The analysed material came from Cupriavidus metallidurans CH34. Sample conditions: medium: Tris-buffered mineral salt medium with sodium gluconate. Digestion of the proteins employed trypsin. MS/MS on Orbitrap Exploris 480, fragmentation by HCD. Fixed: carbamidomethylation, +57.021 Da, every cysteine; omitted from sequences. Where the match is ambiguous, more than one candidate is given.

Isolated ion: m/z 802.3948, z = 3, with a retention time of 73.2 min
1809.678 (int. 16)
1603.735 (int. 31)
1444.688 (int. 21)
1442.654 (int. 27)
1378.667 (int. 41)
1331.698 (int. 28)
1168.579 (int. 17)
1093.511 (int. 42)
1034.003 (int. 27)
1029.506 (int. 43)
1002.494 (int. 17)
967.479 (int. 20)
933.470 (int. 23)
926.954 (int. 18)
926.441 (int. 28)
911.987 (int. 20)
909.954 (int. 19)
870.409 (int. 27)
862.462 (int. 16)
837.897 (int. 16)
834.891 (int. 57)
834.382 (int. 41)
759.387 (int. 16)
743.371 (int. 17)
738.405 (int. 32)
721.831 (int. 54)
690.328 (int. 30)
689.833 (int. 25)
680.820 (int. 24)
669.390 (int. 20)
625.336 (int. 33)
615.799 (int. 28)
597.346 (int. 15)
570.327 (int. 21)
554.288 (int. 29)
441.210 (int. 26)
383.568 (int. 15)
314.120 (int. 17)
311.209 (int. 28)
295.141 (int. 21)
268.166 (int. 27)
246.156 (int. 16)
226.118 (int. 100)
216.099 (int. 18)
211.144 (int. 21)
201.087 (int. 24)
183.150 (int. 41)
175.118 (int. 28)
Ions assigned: int(PGA) 226.118; y(15)^2 13C 834.891; y(13)^2 721.831; y(10)-CH4SO 1029.506; y(10) 1093.511; a(2) 183.150; y(15)^2 834.382; b(8) 738.405; y(13)-CH4SO^2 13C 690.328; b(6) 554.288; y(1) 175.118; y(17)^2 926.441; y(11)^2 615.799; y(13) 1442.654; y(19)^2 1034.003; b(3) 268.166; int(PGASQ) 441.210; y(13)-CH4SO^2 689.833; y(9) 933.470; b(2) 211.144; int(GAS) 216.099; y(8) 862.462; y(2) 246.156
Possible sequences: {"LPGASQLAPQPDHCAEVGAM(ox)LAR": "99%"}
Molecular formula: C101H165N31O33S2
Mass error: -0.1 ppm
Bond coverage: 12 of 22
From protein: Homoserine kinase (thrB, Q1LK22)